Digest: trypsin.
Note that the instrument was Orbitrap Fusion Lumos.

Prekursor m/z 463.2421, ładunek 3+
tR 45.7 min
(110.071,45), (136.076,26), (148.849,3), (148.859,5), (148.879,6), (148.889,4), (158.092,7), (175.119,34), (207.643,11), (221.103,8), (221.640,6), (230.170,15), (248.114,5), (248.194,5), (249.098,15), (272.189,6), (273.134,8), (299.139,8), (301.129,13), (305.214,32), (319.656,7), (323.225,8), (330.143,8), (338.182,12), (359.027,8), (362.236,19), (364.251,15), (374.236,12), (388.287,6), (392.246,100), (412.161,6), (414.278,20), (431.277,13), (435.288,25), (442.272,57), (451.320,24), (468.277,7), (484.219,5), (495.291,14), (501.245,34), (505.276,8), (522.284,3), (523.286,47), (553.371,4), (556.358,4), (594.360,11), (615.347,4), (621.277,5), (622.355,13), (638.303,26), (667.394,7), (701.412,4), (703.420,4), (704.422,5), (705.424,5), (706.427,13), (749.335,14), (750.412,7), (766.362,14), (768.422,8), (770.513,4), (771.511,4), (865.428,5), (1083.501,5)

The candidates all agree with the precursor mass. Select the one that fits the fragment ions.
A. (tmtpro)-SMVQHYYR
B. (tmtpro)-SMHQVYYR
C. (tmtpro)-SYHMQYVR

Select A ((tmtpro)-SMVQHYYR). Tally of matched b and y ions: 11 for A, 6 for B and 2 for C.

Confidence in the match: almost certain
Fragment annotation: 175.119 is y1 | 338.182 is y2 | 501.245 is y3 | 638.303 is y4 | 319.656 is y4^2 | 766.362 is y5 | 865.428 is y6 | 392.246 is b1 | 523.286 is b2 | 622.355 is b3 | 750.412 is b4 | 158.092 is y1-NH3 | 484.219 is y3-NH3 | 621.277 is y4-NH3 | 749.335 is y5-NH3 | 505.276 is b2-H2O | 364.251 is a1 | 495.291 is a2 | 594.360 is a3 | 273.134 is internal HY-CO | 301.129 is internal HY | 110.071 is H immonium | 136.076 is Y immonium | 305.214 is tag ion